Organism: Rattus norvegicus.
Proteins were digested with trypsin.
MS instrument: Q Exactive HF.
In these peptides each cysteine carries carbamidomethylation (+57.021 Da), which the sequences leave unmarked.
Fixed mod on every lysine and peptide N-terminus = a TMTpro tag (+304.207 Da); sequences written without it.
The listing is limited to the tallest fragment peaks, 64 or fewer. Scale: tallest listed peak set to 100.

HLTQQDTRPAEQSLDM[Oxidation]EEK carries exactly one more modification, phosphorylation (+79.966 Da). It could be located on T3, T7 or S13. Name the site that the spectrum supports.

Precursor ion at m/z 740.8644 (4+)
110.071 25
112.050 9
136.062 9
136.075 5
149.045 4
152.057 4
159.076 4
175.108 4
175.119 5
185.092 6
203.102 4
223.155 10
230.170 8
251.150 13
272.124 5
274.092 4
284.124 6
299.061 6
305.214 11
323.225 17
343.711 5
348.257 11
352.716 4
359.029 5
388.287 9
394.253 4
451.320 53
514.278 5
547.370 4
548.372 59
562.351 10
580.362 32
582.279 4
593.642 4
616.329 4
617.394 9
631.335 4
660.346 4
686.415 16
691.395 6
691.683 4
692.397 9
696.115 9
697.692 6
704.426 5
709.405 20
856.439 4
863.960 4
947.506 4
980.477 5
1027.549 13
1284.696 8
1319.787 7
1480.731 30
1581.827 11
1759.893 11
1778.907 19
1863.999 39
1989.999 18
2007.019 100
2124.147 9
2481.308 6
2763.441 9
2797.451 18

The answer is S13, corresponding to HLTQQDTRPAEQS[Phospho]LDM[Oxidation]EEK. The modification must be on S13, not on T7, to fit b(8) at 1284.696 and b(11) at 1581.827. The signal assigned to b(6) at 1027.549, b(8) at 1284.696 and b(11) at 1581.827 is compatible with S13 and not with T3.

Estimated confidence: high
Fragment ions:
  110.071 imm. H
  305.214 cleaved tag
  451.320 y(1)
  514.278 b(6)^2
  562.351 y(2)-H2O
  580.362 y(2)
  691.395 y(3)-H2O
  709.405 y(3)
  856.439 y(4)
  1027.549 b(6)
  1284.696 b(8)
  1581.827 b(11)
  1778.907 b(13)-H3PO4
  2007.019 b(15)-H3PO4